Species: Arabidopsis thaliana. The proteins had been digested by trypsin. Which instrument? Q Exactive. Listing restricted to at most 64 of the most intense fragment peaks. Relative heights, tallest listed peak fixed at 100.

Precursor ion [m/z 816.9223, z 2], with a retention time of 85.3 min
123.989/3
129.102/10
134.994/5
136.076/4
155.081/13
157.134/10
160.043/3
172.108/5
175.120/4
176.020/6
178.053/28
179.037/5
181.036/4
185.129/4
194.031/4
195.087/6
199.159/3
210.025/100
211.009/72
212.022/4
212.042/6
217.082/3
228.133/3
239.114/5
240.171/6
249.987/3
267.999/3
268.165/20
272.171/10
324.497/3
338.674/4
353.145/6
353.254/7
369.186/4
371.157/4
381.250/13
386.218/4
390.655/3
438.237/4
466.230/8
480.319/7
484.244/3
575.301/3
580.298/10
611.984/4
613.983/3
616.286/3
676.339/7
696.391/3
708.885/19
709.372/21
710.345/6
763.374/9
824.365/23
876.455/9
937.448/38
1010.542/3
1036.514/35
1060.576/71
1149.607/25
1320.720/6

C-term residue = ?
R (arginine).

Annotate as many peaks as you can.
- y1 +R, 175.12
- y2 +P, 272.17
- y3 +N, 386.22
- y5 +GH, 580.30
- y7 +DE, 824.37
- y8 +L, 937.45
- y9 +V, 1036.51
- y10 +L, 1149.61
- y10 2+, 575.30
- y13 2+ +PGL, 708.89
- b2 +ES, 217.08
- b4 +PG, 371.16
- b5 +L, 484.24
- b7 +LV, 696.39
- y3-NH3, 369.19
- b4-H2O, 353.15
- b5-H2O, 466.23
- internal PGL, 268.17
- internal PGLL, 381.25
- internal PGLLV, 480.32

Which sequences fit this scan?
ESPGLLVLDEGHNPR (very strong)

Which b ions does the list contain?
b2, b4, b5 and b7.

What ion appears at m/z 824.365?
The ion y7 gives the peak at m/z 824.365; it corresponds to the last 7 residues (DEGHNPR), charge 1+.

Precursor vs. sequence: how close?
Using the theoretical m/z of 816.9206, one obtains an error of +2.0 ppm.